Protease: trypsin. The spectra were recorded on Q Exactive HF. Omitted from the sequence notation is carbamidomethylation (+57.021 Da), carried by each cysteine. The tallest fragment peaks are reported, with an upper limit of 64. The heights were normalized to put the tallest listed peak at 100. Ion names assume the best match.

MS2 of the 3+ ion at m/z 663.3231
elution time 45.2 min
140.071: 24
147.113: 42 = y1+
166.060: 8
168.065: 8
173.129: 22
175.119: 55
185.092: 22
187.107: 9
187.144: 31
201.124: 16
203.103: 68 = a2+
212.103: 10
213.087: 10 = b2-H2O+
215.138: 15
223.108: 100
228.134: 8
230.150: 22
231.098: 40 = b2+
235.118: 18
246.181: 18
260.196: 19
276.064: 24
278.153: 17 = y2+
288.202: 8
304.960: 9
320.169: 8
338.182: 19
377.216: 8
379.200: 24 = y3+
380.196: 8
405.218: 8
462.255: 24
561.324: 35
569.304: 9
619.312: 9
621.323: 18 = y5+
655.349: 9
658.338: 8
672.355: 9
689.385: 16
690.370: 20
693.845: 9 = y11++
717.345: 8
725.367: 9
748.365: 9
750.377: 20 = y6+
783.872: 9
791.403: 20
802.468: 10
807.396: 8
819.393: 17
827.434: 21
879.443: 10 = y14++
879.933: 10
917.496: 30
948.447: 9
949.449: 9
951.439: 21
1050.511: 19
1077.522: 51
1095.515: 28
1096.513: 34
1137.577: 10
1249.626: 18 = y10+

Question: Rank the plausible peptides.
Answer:
1. TEEELHEKELELETMK [high]